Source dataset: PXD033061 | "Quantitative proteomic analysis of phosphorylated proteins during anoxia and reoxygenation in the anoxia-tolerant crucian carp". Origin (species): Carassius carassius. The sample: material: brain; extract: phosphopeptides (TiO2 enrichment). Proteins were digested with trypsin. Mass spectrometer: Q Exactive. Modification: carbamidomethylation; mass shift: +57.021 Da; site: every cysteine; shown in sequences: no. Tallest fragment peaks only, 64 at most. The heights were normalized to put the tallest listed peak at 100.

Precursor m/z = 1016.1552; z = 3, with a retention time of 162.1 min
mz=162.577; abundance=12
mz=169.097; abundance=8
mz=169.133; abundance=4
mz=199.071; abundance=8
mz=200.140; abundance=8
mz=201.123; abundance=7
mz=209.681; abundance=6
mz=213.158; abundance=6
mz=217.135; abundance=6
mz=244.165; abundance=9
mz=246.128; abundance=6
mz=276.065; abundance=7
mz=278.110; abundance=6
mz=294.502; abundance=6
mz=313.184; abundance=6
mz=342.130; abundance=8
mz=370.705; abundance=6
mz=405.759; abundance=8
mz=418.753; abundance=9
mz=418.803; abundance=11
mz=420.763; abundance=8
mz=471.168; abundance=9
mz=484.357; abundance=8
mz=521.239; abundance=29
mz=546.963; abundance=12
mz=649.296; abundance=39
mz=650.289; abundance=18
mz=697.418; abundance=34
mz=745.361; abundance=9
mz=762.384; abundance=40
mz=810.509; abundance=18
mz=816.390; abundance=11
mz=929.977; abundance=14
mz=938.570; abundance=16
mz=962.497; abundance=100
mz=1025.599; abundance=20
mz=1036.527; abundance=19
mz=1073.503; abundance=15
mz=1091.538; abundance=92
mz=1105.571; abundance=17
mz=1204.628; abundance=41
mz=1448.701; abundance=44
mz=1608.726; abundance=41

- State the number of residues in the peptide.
  Peptide length = 25 residues.

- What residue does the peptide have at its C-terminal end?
  Lysine, symbol K.

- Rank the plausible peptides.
  KRVS[Phospho]MILQSPAFCDELESLIQDQMK
Confidence: 0.99

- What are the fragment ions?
  521.239: y(4), 649.296: y(5), 762.384: y(6), 962.497: y(8), 1091.538: y(9), 1204.628: y(10), 1448.701: y(12), 1608.726: y(13), 1036.527: b(8), 745.361: y(6)-NH3, 697.418: b(6)-H3PO4, 810.509: b(7)-H3PO4, 405.759: b(7)-H3PO4++, 938.570: b(8)-H3PO4, 1025.599: b(9)-H3PO4, 1105.571: b(9)-H2O, 169.097: internal PA, 201.123: internal SL, 276.065: internal CD

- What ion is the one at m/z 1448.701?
  m/z 1448.701 is identified as y(12), representing the last 12 residues (DELESLIQDQMK), charge 1+.

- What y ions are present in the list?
  y4, y5, y6, y8, y9, y10, y12 and y13.

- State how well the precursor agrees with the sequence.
  The calculated m/z equals 1016.1531; accordingly, the error equals +2.1 ppm.

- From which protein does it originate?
  Alpha-adducin (LOC113039114, A0A6P6IYI7, Carassius auratus), residues 56 to 80 (other genes whose proteins hold it: 2).